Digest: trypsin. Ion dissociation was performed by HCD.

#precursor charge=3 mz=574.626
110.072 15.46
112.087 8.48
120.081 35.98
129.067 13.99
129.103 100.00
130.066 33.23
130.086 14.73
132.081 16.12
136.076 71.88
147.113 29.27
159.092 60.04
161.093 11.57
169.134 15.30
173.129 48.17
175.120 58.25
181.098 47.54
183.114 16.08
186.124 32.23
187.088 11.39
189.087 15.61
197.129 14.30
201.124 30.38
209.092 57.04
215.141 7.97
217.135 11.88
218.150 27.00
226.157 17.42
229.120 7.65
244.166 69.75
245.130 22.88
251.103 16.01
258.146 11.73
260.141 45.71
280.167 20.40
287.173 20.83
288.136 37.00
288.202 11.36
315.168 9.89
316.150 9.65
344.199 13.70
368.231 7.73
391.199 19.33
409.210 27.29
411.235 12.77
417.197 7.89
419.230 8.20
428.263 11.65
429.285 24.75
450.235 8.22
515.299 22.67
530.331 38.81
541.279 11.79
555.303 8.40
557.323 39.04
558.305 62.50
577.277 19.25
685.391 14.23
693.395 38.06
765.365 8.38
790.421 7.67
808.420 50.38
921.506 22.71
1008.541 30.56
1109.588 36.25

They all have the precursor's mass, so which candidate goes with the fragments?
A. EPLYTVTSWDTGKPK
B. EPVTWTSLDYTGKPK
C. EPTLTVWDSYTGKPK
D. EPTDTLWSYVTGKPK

B, sequence EPVTWTSLDYTGKPK.

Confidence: 99%
Fragment ions: 147.113 y1+ | 244.166 y2+ | 429.285 y4+ | 530.331 y5+ | 693.395 y6+ | 808.420 y7+ | 921.506 y8+ | 1008.541 y9+ | 1109.588 y10+ | 129.103 y1-H2O+ | 130.086 y1-NH3+ | 226.157 y2-H2O+ | 209.092 b2-H2O+ | 409.210 b4-H2O+ | 287.173 int. TGK | 316.150 int. SLD | 417.197 int. TSLD | 450.235 int. YTGK | 136.076 Imm-Y | 159.092 Imm-W